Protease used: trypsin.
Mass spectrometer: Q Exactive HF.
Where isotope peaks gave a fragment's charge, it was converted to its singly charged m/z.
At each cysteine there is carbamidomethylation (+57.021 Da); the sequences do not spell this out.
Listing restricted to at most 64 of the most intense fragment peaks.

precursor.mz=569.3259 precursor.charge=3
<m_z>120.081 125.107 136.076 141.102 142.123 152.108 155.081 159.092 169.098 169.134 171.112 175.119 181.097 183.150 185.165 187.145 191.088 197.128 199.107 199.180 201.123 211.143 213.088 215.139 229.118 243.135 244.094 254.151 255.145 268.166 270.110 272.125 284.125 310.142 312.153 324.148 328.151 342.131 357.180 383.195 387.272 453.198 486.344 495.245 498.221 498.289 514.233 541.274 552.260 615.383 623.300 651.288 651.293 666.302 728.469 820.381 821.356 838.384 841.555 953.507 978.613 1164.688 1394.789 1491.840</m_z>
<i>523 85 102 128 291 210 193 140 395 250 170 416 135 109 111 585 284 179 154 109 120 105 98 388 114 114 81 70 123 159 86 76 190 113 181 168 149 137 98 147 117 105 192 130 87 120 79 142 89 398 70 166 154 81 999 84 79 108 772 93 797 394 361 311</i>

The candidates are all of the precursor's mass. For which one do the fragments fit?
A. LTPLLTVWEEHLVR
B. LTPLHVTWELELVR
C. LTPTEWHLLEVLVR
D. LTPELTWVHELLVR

Option C, LTPTEWHLLEVLVR.

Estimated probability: 99%
Assignments:
159.092 → Imm-W
171.112 → int. TP-CO
175.119 → y1
181.097 → int. TP-H2O
187.145 → a2
197.128 → b2-H2O
199.107 → int. TP
201.123 → int. EV-CO
215.139 → b2
229.118 → int. EV
243.135 → int. LE
310.142 → int. PTE-H2O
324.148 → int. WH
328.151 → int. PTE
387.272 → y3
486.344 → y4
514.233 → int. PTEW
615.383 → y5
651.288 → int. PTEWH
728.469 → y6
841.555 → y7
978.613 → y8
1164.688 → y9
1394.789 → y11
1491.840 → y12